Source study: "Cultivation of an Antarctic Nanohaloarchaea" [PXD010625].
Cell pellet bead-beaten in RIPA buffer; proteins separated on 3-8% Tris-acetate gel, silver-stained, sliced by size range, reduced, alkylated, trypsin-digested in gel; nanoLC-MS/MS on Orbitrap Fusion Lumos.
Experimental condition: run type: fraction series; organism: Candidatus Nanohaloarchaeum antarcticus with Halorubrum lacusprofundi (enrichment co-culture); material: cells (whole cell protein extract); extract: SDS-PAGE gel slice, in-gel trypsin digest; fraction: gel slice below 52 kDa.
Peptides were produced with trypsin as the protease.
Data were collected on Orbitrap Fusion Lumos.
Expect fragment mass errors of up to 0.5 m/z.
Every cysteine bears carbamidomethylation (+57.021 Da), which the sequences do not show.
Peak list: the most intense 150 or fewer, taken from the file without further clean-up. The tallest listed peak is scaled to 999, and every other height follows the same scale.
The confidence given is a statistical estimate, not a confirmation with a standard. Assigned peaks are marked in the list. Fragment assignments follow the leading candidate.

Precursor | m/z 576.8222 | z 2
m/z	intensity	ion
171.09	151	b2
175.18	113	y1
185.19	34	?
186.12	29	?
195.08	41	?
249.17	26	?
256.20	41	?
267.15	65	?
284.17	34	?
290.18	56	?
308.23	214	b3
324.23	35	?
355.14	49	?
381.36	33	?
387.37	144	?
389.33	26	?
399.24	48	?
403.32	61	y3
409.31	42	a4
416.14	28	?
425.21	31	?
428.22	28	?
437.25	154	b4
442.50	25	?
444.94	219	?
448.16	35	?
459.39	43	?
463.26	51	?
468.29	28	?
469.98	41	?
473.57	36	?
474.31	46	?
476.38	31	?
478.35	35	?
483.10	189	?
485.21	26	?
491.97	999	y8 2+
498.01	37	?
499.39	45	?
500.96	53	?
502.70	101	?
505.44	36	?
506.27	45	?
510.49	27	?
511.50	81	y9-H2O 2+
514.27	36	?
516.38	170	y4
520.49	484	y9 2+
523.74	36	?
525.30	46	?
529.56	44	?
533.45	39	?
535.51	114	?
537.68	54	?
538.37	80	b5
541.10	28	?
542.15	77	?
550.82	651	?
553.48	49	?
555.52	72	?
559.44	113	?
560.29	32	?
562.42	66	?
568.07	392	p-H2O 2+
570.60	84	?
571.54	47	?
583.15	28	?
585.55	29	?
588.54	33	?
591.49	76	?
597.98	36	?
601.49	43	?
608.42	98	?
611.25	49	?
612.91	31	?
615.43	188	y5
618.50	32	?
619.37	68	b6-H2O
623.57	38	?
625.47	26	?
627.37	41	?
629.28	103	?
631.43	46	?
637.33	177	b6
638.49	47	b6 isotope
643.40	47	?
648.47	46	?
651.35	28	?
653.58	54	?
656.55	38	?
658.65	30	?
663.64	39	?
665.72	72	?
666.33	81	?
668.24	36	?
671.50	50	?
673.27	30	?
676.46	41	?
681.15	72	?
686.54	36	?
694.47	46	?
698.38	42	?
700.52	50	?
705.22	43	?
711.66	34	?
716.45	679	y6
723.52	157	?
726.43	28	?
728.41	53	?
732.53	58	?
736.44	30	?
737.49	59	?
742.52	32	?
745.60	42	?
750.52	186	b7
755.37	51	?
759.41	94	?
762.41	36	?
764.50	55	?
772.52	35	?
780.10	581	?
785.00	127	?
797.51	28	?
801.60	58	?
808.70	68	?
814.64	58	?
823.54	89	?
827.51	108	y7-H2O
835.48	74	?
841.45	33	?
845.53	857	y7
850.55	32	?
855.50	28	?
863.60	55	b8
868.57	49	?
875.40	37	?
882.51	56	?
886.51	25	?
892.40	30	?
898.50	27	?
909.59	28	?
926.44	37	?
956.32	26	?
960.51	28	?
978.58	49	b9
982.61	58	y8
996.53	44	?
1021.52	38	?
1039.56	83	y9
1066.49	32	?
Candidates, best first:
- LGHETVLIDR [0.99]
Modified residues: none
Matched intensity: 42%
Residues the ladder does not order: none